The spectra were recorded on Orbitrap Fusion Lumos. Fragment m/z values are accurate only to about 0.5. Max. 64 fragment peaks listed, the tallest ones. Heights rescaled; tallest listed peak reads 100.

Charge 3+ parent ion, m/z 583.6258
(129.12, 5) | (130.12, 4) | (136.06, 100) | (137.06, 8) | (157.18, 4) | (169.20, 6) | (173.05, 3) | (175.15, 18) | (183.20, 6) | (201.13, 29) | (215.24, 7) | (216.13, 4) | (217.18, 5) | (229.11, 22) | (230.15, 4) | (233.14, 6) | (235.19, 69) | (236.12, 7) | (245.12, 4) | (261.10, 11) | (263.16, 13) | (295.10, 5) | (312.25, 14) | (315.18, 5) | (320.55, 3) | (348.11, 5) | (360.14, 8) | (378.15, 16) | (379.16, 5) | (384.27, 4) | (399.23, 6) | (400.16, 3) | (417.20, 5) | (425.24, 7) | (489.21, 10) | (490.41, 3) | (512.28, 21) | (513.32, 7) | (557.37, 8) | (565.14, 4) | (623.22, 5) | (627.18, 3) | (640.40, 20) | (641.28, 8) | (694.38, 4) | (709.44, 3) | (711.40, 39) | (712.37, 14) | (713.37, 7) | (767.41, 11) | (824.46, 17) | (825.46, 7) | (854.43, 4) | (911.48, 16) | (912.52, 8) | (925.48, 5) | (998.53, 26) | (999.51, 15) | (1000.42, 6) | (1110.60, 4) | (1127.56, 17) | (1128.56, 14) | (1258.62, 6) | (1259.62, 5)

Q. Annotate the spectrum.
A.
175.15: y1+ +R
312.25: y2+ +H
425.24: y3+ +I
512.28: y4+ +S
640.40: y5+ +Q
711.40: y6+ +A
824.46: y7+ +I
911.48: y8+ +S
998.53: y9+ +S
1127.56: y10+ +E
1258.62: y11+ +M
263.16: b2+ +YV
378.15: b3+ +D
925.48: b8+
295.10: y2-NH3+
694.38: y6-NH3+
245.12: b2-H2O+
360.14: b3-H2O+
235.19: a2+
136.06: imm. Y
379.16: b3+ isotope
513.32: y4+ isotope
641.28: y5+ isotope
712.37: y6+ isotope
825.46: y7+ isotope
912.52: y8+ isotope
999.51: y9+ isotope
1128.56: y10+ isotope
1259.62: y11+ isotope

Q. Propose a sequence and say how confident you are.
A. YVDLMESSIAQSIHR, probability 90%